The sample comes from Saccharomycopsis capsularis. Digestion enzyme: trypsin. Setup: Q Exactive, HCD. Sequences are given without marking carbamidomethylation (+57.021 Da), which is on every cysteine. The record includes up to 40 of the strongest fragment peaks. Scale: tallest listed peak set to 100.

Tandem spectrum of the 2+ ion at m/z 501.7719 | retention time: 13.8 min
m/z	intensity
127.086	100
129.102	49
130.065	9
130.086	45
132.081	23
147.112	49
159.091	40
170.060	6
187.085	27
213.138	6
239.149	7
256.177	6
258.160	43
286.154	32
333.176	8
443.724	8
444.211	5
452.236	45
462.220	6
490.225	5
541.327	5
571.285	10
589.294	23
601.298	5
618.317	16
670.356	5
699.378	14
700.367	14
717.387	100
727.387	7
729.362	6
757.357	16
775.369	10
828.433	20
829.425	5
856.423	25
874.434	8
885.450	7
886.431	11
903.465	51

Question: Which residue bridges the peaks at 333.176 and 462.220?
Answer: That is a gap of 129.044, so it matches glutamate (E) (residue mass 129.043).

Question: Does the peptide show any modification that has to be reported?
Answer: No, none.

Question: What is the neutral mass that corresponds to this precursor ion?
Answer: 1001.529 Da, which is the difference m/z − 1.00728 multiplied by 2.

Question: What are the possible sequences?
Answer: VWVREGEK
ID confidence: almost certain, 99%

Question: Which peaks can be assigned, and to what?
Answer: 129.102 is y1-H2O, 130.086 is y1-NH3, 147.112 is y1, 159.091 is imm W, 256.177 is internal VR, 258.160 is a2, 286.154 is b2, 333.176 is y3, 443.724 is y7-NH3(2+), 444.211 is y4-H2O, 452.236 is y7(2+), 462.220 is y4, 541.327 is b4, 601.298 is y5-NH3, 618.317 is y5, 699.378 is y6-H2O, 700.367 is y6-NH3, 717.387 is y6, 727.387 is b6, 828.433 is a7, 856.423 is b7, 885.450 is y7-H2O, 886.431 is y7-NH3, 903.465 is y7

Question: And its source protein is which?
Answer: Fructose-bisphosphate aldolase (DASC09_045880, A0AAV5QQR6, Saccharomycopsis crataegensis), residues 334 to 341.

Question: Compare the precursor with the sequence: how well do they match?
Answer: Compared with the calculated m/z (501.7720), the error amounts to -0.2 ppm.

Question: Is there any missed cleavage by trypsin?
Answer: Missed after R4; count 1.